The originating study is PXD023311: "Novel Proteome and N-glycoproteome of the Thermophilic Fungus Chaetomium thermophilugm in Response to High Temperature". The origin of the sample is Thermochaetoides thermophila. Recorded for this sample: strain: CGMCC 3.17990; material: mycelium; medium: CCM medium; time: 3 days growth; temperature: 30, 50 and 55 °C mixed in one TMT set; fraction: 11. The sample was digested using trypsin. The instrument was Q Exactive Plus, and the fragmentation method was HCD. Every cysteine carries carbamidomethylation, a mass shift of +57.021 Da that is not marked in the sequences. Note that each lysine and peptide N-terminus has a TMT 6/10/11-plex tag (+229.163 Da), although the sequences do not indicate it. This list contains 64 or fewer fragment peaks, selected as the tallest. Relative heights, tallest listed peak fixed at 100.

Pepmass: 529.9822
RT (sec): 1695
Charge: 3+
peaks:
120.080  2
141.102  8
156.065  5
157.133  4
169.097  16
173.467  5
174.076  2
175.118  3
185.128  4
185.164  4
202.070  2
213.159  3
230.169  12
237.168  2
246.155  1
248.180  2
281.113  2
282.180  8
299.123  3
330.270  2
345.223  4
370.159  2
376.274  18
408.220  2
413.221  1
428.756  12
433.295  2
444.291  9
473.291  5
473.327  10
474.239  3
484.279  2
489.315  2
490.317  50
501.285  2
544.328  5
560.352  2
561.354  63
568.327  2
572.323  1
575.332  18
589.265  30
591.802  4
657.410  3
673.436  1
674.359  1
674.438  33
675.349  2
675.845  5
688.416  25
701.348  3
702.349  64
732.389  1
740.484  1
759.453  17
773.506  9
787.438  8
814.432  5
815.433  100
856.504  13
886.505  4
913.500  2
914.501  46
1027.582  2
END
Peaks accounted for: y1 = 376.274, y2 = 490.317, y3 = 561.354, y4 = 674.438, y5 = 773.506, b2 = 474.239, b3 = 589.265, b4 = 702.349, b5 = 815.433, b6 = 914.501, b7 = 1027.582, y2-NH3 = 473.291, y3-NH3 = 544.328, y4-NH3 = 657.410, a4 = 674.359, a5 = 787.438, a6 = 886.505, int. LA-CO = 157.133, int. LA = 185.128, int. LV-CO = 185.164, int. LV = 213.159, whole tag = 230.169
Peptide matches:
1) EDDLLVLANK (0.99)
Modified residues: only the fixed ones
Precursor error: -2.4 ppm
Intensity explained: 69%
Cleavages seen: 8 of 9
Species: Chaetomium thermophilum
Neutral mass: 1586.925 Da